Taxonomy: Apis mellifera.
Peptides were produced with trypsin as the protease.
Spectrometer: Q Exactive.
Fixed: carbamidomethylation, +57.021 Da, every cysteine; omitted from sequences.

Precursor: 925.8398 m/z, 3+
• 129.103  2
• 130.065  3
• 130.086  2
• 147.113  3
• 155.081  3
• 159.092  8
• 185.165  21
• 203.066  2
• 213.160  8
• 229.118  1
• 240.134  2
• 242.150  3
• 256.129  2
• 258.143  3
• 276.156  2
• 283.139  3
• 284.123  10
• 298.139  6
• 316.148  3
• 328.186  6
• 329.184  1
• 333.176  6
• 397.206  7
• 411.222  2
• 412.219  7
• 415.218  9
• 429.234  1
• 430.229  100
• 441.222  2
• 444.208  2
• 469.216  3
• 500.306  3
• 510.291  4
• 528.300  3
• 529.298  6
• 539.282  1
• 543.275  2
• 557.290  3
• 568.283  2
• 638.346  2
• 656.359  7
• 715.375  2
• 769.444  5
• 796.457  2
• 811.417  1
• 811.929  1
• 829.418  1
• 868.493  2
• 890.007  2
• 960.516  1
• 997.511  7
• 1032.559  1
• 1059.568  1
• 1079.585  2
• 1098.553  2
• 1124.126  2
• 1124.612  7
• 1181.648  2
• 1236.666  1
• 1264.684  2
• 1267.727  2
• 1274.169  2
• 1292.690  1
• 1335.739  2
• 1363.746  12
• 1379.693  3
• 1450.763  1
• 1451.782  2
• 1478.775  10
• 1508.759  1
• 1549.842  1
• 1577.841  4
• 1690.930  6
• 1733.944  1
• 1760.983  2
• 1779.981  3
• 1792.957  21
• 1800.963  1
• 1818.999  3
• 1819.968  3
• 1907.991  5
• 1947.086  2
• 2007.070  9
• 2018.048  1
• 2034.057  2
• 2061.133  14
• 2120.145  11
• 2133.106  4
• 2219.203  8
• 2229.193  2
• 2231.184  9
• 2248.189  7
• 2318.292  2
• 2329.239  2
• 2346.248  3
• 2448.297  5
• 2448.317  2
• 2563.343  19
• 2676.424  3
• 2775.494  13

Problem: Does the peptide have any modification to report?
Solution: No, none to report.

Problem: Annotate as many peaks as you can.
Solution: 129.103 is y1-H2O; 130.086 is y1-NH3; 147.113 is y1; 155.081 is internal PG; 159.092 is imm. W; 185.165 is a2; 203.066 is internal DS; 213.160 is b2; 229.118 is internal ID; 242.150 is internal LQ; 258.143 is y2-H2O; 276.156 is y2; 283.139 is internal PAN; 284.123 is internal PGE; 316.148 is y3-NH3; 328.186 is b3; 333.176 is y3; 397.206 is b4-H2O; 411.222 is internal PEIA; 412.219 is y4-H2O; 415.218 is b4; 429.234 is internal IDSL; 430.229 is y4; 444.208 is internal DSLQ; 469.216 is internal PANW; 500.306 is a5; 510.291 is b5-H2O; 528.300 is b5; 529.298 is y5; 568.283 is internal PANWV; 638.346 is b6-H2O; 656.359 is b6; 715.375 is y6; 769.444 is b7; 811.417 is y7-H2O; 829.418 is y7; 890.007 is b16++; 997.511 is y9; 1098.553 is y10; 1124.612 is y20++; 1267.727 is b11; 1508.759 is y14; 1760.983 is b16-H2O; 1792.957 is y16; 1907.991 is y17; 1947.086 is b18; 2007.070 is y18; 2061.133 is b19; 2120.145 is y19; 2229.193 is b20-H2O; 2231.184 is y20-NH3; 2248.189 is y20; 2318.292 is a21; 2329.239 is b21-NH3; 2346.248 is b21; 2448.317 is y22; 2563.343 is y23; 2676.424 is y24; 2775.494 is parent

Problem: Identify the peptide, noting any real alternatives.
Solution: VIDSLQLVDKRPEIATPANWVPGEK, probability 0.99

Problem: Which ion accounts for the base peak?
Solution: Identity of m/z 430.229: y4 - the last 4 residues (PGEK), charge 1+.

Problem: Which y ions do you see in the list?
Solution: y1, y2, y3, y4, y5, y6, y7, y9, y10, y14, y16, y17, y18, y19, y20, y22, y23 and y24.

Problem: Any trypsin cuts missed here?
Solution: The peptide has 1, after K10.

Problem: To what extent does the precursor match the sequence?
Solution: Theory gives m/z 925.8395; the error is then +0.3 ppm.